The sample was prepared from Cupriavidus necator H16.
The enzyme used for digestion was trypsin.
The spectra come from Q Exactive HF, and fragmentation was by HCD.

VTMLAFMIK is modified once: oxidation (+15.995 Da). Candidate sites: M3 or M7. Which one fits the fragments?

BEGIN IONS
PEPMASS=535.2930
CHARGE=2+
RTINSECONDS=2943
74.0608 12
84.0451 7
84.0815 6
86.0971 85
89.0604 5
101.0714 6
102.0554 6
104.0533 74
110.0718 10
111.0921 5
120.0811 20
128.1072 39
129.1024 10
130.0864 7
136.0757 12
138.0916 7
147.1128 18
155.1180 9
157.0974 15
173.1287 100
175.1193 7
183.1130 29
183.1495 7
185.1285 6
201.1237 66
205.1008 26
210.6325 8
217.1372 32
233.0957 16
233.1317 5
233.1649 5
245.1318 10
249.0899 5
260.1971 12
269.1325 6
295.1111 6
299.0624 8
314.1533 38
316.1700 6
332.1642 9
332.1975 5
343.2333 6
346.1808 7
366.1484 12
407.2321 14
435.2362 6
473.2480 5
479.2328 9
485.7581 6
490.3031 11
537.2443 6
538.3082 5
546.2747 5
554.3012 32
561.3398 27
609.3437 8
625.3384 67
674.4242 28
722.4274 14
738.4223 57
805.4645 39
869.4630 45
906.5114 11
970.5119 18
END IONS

Answer: M7 (VTMLAFM(ox)IK). With the modification on M7 there is a fit to y4 at 554.3012, y5 at 625.3384 and y6 at 738.4223; with it on M3 there is not.

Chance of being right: 0.99
Fragment annotation: T immonium = 74.0608 | K-17 immonium = 84.0815 | L/I immonium = 86.0971 | M immonium = 104.0533 | F immonium = 120.0811 | y1-18 = 129.1024 | y1-17 = 130.0864 | y1 = 147.1128 | a2 = 173.1287 | b2-18 = 183.1130 | internal-LA = 185.1285 | b2 = 201.1237 | internal-TM-28 = 205.1008 | internal-ML-28 = 217.1372 | internal-TM = 233.0957 | internal-ML = 245.1318 | y2 = 260.1971 | internal-FM(ox) = 295.1111 | b3-18 = 314.1533 | internal-MLA = 316.1700 | b3 = 332.1642 | internal-LAF = 332.1975 | y3-64 = 343.2333 | internal-TML = 346.1808 | internal-AFM(ox) = 366.1484 | y3 = 407.2321 | y7^2+ = 435.2362 | internal-LAFM(ox) = 479.2328 | y8^2+ = 485.7581 | y4-64 = 490.3031 | y4 = 554.3012 | y5-64 = 561.3398 | y5 = 625.3384 | y6-64 = 674.4242 | y6 = 738.4223 | y7-64 = 805.4645 | y7 = 869.4630 | y8-64 = 906.5114 | y8 = 970.5119